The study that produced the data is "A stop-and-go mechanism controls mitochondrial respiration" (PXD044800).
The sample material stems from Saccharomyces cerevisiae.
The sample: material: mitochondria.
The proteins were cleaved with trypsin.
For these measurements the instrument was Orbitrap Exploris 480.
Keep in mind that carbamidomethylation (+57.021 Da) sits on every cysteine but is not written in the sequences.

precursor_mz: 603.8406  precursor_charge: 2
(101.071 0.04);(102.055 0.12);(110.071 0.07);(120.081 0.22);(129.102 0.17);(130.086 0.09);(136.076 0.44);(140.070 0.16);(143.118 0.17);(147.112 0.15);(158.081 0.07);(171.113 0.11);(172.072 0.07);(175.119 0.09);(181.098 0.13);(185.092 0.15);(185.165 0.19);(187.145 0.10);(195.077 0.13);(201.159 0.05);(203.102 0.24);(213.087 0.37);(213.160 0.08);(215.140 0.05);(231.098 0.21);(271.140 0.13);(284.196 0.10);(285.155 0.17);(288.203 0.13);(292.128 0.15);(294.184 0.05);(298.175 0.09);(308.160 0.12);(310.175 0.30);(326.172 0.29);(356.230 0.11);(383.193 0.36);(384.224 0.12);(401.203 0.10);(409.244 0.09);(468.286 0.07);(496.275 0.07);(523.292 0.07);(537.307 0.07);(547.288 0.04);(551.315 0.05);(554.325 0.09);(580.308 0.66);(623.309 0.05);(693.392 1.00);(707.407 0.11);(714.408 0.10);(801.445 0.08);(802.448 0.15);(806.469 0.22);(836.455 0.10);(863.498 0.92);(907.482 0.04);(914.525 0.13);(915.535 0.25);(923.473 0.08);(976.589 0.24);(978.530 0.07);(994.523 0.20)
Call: ETLGIIGNVYK (99%)
Elemental formula: C55H91N13O17; Calculated mass: 1205.6656 Da; Precursor mass error: +0.9 ppm; Share of listed intensity explained: 66%; Protein's organism: Saccharomyces cerevisiae; Residues the ladder does not order: E1-T2
Matched peaks: y6 (693.392), y8 (863.498), y5 (580.308), imm(Y) (136.076), b2-H2O (213.087), b4-H2O (383.193), y2 (310.175), b3-H2O (326.172), y9 (976.589), a2 (203.102), y7 (806.469), b2 (231.098), y1-H2O (129.102), int LG-CO (143.118), int IGN (285.155), y1 (147.112), int GNV (271.140), int IGNV (384.224), a1 (102.055), int LG (171.113), b4 (401.203), int LGI (284.196), int TL-CO (187.145), y3 (409.244), y1-NH3 (130.086), b5-H2O (496.275), y4 (523.292), int GN (172.072), int TL (215.140)